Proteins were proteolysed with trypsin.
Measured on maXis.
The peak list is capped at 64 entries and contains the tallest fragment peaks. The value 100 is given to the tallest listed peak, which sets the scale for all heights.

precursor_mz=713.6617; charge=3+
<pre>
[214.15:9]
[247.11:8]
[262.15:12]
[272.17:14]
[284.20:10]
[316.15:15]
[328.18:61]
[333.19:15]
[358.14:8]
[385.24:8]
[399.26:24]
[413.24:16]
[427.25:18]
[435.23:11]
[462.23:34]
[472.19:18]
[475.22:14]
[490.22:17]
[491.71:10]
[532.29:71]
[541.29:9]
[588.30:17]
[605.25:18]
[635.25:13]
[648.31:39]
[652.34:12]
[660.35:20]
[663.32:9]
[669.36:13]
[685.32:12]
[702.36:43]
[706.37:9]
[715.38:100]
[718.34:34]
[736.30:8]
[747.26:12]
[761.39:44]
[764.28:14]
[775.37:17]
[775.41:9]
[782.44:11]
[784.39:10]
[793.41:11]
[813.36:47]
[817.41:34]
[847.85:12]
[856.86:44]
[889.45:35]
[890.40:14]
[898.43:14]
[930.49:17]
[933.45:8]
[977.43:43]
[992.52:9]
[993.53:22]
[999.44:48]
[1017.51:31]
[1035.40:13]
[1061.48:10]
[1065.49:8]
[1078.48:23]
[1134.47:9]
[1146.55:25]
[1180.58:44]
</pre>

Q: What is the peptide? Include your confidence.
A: LVDVPEMNYTSDDQPYPR (99%)

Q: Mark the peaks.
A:
* 272.17 = y2
* 328.18 = b3
* 358.14 = internal PEM
* 399.26 = a4
* 427.25 = b4
* 435.23 = y3
* 472.19 = internal PEMN
* 532.29 = y4
* 635.25 = internal PEMNY
* 660.35 = y5
* 736.30 = internal PEMNYT
* 775.37 = y6
* 784.39 = b7
* 847.85 = y14-H2O 2+
* 856.86 = y14 2+
* 890.40 = y7
* 898.43 = b8
* 977.43 = y8
* 1061.48 = b9
* 1078.48 = y9